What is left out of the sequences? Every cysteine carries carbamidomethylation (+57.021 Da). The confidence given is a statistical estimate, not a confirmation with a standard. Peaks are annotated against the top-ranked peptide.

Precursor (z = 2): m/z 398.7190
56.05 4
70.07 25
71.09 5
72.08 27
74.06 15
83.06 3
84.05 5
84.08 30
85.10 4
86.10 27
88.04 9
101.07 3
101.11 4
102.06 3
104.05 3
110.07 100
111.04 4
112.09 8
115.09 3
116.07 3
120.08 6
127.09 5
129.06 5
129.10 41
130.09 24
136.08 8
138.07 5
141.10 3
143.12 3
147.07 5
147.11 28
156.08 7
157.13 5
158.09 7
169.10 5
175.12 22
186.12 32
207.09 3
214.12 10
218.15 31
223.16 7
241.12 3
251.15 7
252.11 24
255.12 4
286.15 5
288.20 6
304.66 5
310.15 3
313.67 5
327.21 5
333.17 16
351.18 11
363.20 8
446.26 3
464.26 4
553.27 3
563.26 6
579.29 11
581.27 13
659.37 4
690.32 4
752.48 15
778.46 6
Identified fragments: 147.11 y1 +K | 218.15 y2 +A | 446.26 y4 +LN(deam) | 659.37 y6 +NV | 252.11 b2 +HN | 351.18 b3 +V | 464.26 b4 +L | 579.29 b5 +N(deam) | 129.10 y1-H2O | 130.09 y1-NH3 | 186.12 NV-CO internal | 214.12 NV internal | 72.08 imm V | 84.08 imm K-NH3 | 86.10 imm L/I | 101.11 imm K | 110.07 imm H
Peptide: HNVLN(deam)AK [near certain]
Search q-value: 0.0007
From protein: Protein translocase subunit SecA (secA, A0A6S5JML9)
Residues: 476-482
Organism: Enterobacter cloacae
Residues whose order the peaks leave open: none

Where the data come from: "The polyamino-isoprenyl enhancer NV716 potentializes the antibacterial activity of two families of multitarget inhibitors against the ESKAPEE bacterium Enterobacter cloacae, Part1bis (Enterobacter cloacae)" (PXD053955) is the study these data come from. Origin (species): Enterobacter cloacae. Sample conditions: strain: ATCC 23355; material: cell lysate; extract: streptavidin enrichment of click-labelled proteins. Digestion of the proteins employed trypsin. What were the spectra measured on? Q Exactive Plus. Where isotope peaks gave a fragment's charge, it was converted to its singly charged m/z.